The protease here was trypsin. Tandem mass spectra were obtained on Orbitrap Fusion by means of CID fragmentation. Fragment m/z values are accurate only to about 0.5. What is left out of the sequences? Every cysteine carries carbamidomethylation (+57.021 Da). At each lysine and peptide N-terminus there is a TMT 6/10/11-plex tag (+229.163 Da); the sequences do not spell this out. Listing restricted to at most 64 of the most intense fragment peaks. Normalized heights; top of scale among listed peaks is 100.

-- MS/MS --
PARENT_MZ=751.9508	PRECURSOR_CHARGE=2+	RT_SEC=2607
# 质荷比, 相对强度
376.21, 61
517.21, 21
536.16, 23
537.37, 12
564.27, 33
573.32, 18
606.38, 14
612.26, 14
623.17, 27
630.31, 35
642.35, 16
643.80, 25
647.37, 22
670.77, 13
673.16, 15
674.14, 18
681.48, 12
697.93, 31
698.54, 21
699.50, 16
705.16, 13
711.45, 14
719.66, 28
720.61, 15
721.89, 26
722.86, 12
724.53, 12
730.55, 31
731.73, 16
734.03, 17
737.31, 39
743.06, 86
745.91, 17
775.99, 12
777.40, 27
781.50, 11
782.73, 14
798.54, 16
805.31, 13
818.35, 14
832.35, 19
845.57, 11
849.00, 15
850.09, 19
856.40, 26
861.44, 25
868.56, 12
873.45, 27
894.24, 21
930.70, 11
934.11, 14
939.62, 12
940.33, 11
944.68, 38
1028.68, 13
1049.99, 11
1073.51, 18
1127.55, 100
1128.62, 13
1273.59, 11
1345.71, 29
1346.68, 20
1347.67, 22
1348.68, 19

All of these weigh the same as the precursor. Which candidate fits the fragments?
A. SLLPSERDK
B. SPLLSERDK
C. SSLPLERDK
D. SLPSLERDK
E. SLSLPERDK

Final answer: E, SLSLPERDK. Match counts for b and y ions: 8 for A, 6 for B, 7 for C, 8 for D and 11 for E.

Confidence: confident, 99%
Assignments: 376.21 = y1; 517.21 = b3; 564.27 = b8^2; 612.26 = b4-H2O; 630.31 = b4; 647.37 = y3; 743.06 = parent-H2O^2; 856.40 = b6; 873.45 = y5; 1073.51 = y7; 1127.55 = b8; 1128.62 = b8 13C